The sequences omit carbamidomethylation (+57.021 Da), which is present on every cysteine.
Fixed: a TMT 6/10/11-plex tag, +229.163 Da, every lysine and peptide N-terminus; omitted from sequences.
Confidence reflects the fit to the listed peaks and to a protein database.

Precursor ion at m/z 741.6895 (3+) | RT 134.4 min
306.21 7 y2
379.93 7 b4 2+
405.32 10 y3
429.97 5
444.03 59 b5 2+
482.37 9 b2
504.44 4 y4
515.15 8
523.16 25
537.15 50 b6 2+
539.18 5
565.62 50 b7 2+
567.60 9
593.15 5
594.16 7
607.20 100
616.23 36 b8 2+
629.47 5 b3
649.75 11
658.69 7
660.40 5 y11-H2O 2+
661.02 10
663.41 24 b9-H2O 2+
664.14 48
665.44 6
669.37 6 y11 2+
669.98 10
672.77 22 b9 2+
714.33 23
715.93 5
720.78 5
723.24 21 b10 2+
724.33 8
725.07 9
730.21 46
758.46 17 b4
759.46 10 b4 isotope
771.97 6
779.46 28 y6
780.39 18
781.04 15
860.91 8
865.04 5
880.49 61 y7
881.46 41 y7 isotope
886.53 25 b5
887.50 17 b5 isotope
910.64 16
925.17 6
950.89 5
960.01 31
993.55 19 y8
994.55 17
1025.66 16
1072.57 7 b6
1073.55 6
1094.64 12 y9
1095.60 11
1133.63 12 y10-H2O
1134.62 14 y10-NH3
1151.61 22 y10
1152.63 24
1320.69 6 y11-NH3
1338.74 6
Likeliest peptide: S(+27.99)HFEQWGTLTDCVVMR, very likely, 85%
Formula: C94[13C]4H148N25[15N]O29S2
Share of listed intensity explained: 53%
Backbone bonds with an ion: 12 of 15
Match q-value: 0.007

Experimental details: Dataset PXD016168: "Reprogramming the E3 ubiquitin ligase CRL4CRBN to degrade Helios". The analysed material came from Homo sapiens. Proteolysis: trypsin. Note that the data were acquired on Orbitrap Fusion Lumos with CID fragmentation. Fragment masses are of low resolution, good to about 0.5 m/z.